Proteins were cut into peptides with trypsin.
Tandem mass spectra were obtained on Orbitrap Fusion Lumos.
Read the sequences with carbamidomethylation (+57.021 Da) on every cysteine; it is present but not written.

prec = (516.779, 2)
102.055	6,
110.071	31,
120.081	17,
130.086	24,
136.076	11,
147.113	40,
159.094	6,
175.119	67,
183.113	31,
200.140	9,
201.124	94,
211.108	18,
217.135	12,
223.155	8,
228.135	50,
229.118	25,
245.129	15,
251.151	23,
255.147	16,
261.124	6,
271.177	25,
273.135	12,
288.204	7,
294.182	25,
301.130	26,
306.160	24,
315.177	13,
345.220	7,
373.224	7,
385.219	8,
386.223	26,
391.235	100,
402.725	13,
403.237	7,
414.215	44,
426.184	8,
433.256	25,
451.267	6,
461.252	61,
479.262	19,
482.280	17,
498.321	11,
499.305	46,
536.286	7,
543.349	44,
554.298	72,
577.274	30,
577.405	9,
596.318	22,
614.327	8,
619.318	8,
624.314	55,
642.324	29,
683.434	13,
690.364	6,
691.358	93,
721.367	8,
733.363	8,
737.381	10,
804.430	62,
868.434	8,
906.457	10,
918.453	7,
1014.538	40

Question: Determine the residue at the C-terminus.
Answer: Lysine [K].

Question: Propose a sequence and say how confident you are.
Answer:
1. EVLHYPFK	99%

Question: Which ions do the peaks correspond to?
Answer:
m/z 391.235: y3
m/z 201.124: a2
m/z 691.358: y5
m/z 554.298: y4
m/z 461.252: b4-H2O
m/z 624.314: b5-H2O
m/z 414.215: LHY internal
m/z 147.113: y1
m/z 110.071: immonium H
m/z 642.324: b5
m/z 301.130: HY internal
m/z 229.118: b2
m/z 294.182: y2
m/z 130.086: y1-NH3
m/z 251.151: LH internal
m/z 479.262: b4
m/z 211.108: b2-H2O
m/z 120.081: immonium F
m/z 245.129: PF internal
m/z 402.725: y6^2+
m/z 273.135: HY-CO internal
m/z 217.135: PF-CO internal
m/z 136.076: immonium Y
m/z 868.434: b7-H2O
m/z 614.327: a5
m/z 223.155: LH-CO internal
m/z 721.367: b6-H2O
m/z 536.286: y4-H2O
m/z 373.224: y3-H2O
m/z 451.267: a4
m/z 102.055: a1
m/z 261.124: YP internal

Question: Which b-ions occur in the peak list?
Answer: b2, b4 and b5.

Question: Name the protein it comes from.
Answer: Peptidase S1 domain-containing protein (g.8742, A0A1B6G3E2, Cuerna arida), residues 212 to 219.

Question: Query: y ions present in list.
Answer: y1, y2, y3, y4, y5 and y6.